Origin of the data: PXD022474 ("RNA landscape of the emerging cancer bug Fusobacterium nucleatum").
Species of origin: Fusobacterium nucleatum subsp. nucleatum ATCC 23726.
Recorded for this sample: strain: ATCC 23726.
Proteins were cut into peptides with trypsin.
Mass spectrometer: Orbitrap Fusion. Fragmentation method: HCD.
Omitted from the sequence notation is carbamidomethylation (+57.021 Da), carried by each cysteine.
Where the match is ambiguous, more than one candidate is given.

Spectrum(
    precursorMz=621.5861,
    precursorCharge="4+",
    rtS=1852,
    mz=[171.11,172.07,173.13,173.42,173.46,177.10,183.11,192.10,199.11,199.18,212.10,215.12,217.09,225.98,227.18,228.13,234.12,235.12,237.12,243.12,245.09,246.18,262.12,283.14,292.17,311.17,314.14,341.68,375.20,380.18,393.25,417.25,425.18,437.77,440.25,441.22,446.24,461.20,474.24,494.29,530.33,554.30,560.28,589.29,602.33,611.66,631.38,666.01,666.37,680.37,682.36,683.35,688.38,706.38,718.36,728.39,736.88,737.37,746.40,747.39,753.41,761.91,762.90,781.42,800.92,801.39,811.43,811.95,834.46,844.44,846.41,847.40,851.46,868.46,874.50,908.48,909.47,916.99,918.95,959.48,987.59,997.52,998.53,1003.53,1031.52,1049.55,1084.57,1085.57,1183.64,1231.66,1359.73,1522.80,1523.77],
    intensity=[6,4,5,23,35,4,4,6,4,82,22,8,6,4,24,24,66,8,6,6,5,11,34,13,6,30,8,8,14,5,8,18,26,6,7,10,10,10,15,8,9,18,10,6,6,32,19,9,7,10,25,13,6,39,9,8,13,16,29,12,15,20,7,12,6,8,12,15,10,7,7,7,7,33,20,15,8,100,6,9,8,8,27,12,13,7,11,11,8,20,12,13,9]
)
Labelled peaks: 246.18 y2, 417.25 y4, 530.33 y5, 631.38 y6, 746.40 y7, 874.50 y8, 292.17 y8+++, 987.59 y9, 494.29 y9++, 1231.66 y11, 1359.73 y12, 680.37 y12++, 1522.80 y13, 761.91 y13++, 811.43 y14++, 868.46 y15++, 916.99 y16++, 611.66 y16+++, 998.53 y17++, 666.01 y17+++, 227.18 b2, 728.39 y7-H2O, 908.48 y16-NH3++, 844.44 b7-H2O, 199.18 a2, 171.11 int. IG, 212.10 int. PN, 228.13 int. LN, 234.12 int. NF-CO, 262.12 int. NF, 311.17 int. PNV, 375.20 int. LNF, 425.18 int. NFY, 474.24 int. YPNV, 602.33 int. PNVYK
Interpretation: ILNFYPNVYKDEIKDTIGNVK
P(correct): 99%
Formula: C115H179N27O34
Calculated mass: 2482.3108 Da
Precursor error: +1.8 ppm
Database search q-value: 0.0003
Protein's organism: Fusobacterium nucleatum
Measured neutral mass: 2482.315 Da
Order not fixed by the main ion series: N3-F4, D11-E12, G18-N19, V20-K21